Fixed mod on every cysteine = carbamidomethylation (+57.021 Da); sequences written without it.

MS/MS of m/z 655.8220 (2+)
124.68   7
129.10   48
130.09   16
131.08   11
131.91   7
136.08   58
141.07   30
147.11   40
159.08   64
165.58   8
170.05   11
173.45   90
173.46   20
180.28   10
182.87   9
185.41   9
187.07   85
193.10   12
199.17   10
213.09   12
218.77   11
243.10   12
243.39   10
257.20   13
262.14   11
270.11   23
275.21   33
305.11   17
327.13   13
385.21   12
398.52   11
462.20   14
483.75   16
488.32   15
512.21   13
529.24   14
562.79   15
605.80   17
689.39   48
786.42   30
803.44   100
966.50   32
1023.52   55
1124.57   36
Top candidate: GETGYNSNNVKK (0.99)
Modifications: none | Theoretical neutral mass: 1309.6262 Da | Mass error: +2.4 ppm | Matched intensity: 65% | Cleavages seen: 8 of 11 | Protein: Autotransporter beta-domain protein (HMPREF0397_0488, D5RBA3) | Protein positions: 594-605 | Organism: Fusobacterium nucleatum | Observed mass: 1309.629 Da | Order not shown by the fragments: G1-E2, S7-N8, N9-V10
Interpreted peaks: 129.10: y1-H2O | 130.09: y1-NH3 | 136.08: immonium Y | 147.11: y1 | 159.08: a2 | 187.07: b2 | 257.20: y2-H2O | 270.11: b3-H2O | 275.21: y2 | 327.13: b4-H2O | 483.75: y8(2+) | 488.32: y4 | 562.79: y10(2+) | 689.39: y6 | 786.42: y7-NH3 | 803.44: y7 | 966.50: y8 | 1023.52: y9 | 1124.57: y10

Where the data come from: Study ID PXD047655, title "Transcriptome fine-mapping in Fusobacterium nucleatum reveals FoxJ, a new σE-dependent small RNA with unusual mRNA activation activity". The sample was taken from Fusobacterium nucleatum subsp. nucleatum ATCC 23726. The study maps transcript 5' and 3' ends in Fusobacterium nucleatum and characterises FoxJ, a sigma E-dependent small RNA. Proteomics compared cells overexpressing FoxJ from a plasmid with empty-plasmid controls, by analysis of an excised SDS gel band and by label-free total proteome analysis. Experimental condition: strain: ATCC 23726; material: cells; genome: NZ_CP028109.1. The peptides come from proteins digested with trypsin. The mass spectrometer used was Orbitrap Fusion, with HCD as the fragmentation method.